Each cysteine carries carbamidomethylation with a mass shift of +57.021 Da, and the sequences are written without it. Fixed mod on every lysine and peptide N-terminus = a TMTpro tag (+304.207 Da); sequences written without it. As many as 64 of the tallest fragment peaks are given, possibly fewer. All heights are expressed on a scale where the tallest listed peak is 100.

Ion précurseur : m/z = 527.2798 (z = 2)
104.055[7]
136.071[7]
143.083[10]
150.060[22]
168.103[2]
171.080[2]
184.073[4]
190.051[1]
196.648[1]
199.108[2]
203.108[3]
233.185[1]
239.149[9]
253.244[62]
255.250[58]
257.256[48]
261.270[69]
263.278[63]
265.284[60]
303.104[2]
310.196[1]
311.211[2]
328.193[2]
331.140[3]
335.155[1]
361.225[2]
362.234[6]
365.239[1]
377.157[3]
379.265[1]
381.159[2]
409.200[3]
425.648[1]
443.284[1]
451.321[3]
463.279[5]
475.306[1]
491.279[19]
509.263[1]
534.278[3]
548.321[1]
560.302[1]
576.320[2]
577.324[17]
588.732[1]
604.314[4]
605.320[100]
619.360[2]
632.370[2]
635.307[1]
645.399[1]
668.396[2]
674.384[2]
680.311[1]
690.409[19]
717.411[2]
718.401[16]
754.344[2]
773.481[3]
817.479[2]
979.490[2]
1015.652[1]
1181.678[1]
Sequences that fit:
* GENLVSM | 98%
PTMs: only the fixed ones; Calculated monoisotopic mass: 1052.5497 Da; Explained intensity: 31%; Stretches of unproven order: none
What each peak is: imm(M) (104.06) | y1 (150.06) | b1 (362.23) | a2 (463.28) | b2 (491.28) | a3 (577.32) | b3 (605.32) | a4 (690.41) | b4 (718.40) | b5 (817.48)

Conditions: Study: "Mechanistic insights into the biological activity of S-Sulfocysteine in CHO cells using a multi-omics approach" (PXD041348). Taxonomy: Cricetulus griseus. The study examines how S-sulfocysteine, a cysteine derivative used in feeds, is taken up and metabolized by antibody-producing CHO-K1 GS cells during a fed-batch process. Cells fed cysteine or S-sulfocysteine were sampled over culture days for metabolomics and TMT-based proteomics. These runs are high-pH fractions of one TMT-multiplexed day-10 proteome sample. Sample details: run type: fraction series; strain: CHO-K1 GS; material: cells; extract: tryptic peptides, high pH reversed-phase fraction; fraction: fraction 1. Protease for the digest: trypsin. Mass spectrometer used: timsTOF Pro.